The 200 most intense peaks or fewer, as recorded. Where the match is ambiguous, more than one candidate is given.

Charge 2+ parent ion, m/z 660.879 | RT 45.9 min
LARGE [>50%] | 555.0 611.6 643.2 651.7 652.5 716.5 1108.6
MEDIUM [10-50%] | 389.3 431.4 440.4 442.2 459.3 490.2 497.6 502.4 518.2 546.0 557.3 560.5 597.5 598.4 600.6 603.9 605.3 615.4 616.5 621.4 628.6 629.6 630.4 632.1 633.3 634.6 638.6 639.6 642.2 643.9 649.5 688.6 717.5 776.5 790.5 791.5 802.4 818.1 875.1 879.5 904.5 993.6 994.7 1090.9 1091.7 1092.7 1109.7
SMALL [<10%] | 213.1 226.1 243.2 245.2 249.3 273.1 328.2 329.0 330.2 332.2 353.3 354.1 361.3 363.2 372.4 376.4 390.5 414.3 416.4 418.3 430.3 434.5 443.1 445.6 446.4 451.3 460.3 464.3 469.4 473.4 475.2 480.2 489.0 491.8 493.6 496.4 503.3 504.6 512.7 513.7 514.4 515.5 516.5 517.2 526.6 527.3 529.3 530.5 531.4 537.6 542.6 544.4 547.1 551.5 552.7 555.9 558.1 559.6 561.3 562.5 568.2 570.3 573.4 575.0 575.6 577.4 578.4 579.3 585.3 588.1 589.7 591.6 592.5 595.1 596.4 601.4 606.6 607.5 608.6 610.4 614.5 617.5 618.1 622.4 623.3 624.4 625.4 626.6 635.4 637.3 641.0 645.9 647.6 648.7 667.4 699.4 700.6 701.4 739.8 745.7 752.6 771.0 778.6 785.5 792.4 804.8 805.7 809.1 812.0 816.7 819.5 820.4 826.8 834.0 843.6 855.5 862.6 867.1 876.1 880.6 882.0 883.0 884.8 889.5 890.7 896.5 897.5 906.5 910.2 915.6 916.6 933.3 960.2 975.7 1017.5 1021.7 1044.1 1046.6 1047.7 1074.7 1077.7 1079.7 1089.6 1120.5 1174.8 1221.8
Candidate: VLDNYTLLNKK
Match probability: 99%
Formula: C60H101N15O18 | Calculated mass: 1319.7449 Da | Observed mass: 1319.743 Da | Stretches of unproven order: none
What each peak is:
  389.3 y3
  502.4 y4
  615.4 y5
  716.5 y6
  879.5 y7
  440.4 y7++
  993.6 y8
  497.6 y8++
  1108.6 y9
  555.0 y9++
  1221.8 y10
  611.6 y10++
  213.1 b2
  328.2 b3
  442.2 b4
  605.3 b5
  819.5 b7
  1046.6 b9
  1174.8 b10
  598.4 y5-NH3
  802.4 b7-NH3
  904.5 a8
  651.7 p-H2O++
  443.1 b4 13C
  503.3 y4 13C
  717.5 y6 13C
  880.6 y7 13C
  994.7 y8 13C
  1047.7 b9 13C
  1109.7 y9 13C

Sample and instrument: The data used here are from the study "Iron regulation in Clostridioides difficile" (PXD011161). Organism(s): Clostridioides difficile 050-P50-2011. The sample: material: cells (cytoplasmic proteome); genotype: wild type; treatment: high iron; dose: 15 µM iron; time: exponential growth phase; medium: Clostridium difficile minimal medium (CDMM). Digestion was done with trypsin. MS2 spectra: CID, acquired on LTQ Orbitrap Elite. Fragment m/z values are accurate only to about 0.5.